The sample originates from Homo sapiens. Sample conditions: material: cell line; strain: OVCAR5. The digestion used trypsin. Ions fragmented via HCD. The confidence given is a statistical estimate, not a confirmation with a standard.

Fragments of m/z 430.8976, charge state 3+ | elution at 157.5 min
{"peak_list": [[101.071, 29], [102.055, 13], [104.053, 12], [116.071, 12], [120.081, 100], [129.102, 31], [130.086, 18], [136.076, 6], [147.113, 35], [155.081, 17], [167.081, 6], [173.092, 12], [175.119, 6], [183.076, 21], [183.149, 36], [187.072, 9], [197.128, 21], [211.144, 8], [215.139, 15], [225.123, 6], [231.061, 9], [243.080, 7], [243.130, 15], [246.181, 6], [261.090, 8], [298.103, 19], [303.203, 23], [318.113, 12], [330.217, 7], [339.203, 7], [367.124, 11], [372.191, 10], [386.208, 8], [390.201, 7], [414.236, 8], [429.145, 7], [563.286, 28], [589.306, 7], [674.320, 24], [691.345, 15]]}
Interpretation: ELFPIQMEGVK (99%)
Mods: none
Calculated mass: 1289.6690 Da
Precursor error: +1.6 ppm
Share of listed intensity explained: 74%
Backbone bonds with an ion: 7 of 10
Protein match: Mitochondrial import receptor subunit TOM40 homolog (TOMM40, O96008)
Residues: 92-102
Organism: Homo sapiens
Neutral mass: 1289.671 Da
Stretches of unproven order: E1-L2, P4-I5, M7-E8
Explained peaks:
101.071	Imm-Q
102.055	a1
104.053	Imm-M
120.081	Imm-F
129.102	y1-18
130.086	y1-17
147.113	y1
183.149	internal PI-28
187.072	internal EG
211.144	internal PI
215.139	a2
225.123	b2-18
243.080	internal ME-18
243.130	b2
246.181	y2
261.090	internal ME
303.203	y3
318.113	internal MEG
339.203	internal PIQ
372.191	b3-18
390.201	b3
414.236	y4-18
563.286	y5
674.320	y6-17
691.345	y6